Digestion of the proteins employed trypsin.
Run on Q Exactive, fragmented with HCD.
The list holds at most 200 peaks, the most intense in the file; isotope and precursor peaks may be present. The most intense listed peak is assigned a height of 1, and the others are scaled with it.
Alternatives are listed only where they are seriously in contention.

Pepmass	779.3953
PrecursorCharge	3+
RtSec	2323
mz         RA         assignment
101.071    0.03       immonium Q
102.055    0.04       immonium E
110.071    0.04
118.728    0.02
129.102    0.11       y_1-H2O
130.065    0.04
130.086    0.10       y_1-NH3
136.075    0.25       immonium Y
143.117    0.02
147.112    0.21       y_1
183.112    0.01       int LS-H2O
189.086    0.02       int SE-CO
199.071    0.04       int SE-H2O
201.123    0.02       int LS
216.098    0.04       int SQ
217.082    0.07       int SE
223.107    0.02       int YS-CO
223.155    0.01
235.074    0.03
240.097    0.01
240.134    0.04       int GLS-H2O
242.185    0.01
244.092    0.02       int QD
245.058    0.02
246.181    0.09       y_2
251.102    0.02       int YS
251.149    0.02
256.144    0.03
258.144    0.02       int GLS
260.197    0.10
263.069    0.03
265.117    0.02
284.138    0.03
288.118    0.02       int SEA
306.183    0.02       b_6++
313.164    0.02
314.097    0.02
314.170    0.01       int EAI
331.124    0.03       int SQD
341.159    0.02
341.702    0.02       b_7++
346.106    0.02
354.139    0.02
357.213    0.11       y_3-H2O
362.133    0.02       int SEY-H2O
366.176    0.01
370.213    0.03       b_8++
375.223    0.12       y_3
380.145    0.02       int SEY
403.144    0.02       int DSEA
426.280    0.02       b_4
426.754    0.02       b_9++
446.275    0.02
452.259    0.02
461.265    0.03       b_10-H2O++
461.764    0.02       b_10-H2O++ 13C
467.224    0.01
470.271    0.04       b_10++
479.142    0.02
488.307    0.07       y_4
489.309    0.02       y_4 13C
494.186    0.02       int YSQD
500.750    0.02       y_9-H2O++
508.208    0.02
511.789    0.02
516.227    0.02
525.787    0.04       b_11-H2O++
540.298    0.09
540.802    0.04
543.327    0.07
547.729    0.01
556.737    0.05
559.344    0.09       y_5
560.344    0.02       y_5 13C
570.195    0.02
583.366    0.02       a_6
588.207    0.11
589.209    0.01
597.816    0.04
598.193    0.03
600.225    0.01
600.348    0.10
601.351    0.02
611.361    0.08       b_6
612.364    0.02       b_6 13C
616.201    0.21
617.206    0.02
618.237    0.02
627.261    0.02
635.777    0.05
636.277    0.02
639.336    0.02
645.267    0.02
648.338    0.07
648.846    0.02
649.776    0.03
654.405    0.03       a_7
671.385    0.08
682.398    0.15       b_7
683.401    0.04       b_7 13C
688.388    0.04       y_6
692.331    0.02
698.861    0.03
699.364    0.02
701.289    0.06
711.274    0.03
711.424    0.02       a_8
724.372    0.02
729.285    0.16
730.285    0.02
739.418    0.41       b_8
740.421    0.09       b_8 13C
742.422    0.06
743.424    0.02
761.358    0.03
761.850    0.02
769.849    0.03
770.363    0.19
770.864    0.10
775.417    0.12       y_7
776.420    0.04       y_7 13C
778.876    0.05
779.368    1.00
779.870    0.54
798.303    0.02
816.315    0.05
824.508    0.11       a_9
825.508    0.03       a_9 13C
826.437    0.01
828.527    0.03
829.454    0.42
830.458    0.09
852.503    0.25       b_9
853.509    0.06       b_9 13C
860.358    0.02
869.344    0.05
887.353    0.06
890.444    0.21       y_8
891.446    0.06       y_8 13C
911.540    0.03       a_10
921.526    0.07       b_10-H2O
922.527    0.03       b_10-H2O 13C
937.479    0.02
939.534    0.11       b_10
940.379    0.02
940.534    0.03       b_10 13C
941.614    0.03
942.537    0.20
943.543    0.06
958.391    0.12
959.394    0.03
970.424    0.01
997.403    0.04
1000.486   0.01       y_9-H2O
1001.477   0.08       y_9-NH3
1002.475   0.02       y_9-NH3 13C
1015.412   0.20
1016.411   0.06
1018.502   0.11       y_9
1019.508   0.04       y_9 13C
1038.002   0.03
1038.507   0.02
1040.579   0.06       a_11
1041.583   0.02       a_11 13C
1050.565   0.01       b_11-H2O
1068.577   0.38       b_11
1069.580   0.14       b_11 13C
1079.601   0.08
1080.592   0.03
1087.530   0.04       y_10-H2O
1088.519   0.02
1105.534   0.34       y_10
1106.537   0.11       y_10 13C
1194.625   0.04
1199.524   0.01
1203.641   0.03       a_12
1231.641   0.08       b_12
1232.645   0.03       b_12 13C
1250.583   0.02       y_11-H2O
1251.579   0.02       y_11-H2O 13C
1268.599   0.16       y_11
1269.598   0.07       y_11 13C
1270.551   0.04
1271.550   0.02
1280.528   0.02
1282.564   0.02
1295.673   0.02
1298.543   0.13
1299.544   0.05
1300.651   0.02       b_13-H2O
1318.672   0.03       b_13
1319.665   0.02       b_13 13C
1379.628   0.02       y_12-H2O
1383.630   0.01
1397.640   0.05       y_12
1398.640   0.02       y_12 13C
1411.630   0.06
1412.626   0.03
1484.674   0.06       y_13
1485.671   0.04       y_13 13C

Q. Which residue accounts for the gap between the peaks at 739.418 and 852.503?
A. A difference of 113.085 is observed; it matches leucine or isoleucine (L/I), residue mass 113.084.

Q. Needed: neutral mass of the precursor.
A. The calculation (m/z − 1.00728) × 3 returns 2335.164 Da.

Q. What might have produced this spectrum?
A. VRAVNAAGLSEYSQDSEAIEVK
Estimated confidence: 0.99

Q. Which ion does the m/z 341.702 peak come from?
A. The identity of the m/z 341.702 peak is b_7++: the first 7 residues (VRAVNAA), charge 2+.